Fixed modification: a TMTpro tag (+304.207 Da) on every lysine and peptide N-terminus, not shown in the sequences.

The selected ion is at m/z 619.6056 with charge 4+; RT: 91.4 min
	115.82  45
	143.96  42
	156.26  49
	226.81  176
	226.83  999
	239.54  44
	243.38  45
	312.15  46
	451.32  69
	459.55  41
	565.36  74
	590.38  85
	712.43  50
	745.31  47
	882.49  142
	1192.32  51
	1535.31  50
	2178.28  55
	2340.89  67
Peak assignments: 451.32: y1 | 565.36: y2 | 712.43: y3 | 590.38: b3 | 882.49: b5
Assignment: ATLYEVISLSPVDAFNK
Est. probability: 90%
Modifications: only the fixed ones
Elemental formula: C102[13C]14H185N21[15N]4O33
Calculated monoisotopic mass: 2474.3918 Da
Explained intensity: 19%
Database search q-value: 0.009
Organism: Bdellovibrio bacteriovorus
Observed mass: 2474.393 Da

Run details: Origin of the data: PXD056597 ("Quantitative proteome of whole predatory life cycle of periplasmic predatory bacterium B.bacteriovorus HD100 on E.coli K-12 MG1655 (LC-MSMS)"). Organism: Bdellovibrio bacteriovorus HD100. Conditions of this sample: strain: HD100 and K-12 MG1655; material: cell pellet; genotype: wild type; medium: Ca/HEPES buffer. Enzymatic digestion was performed using trypsin. For these measurements the instrument was Orbitrap Fusion Lumos.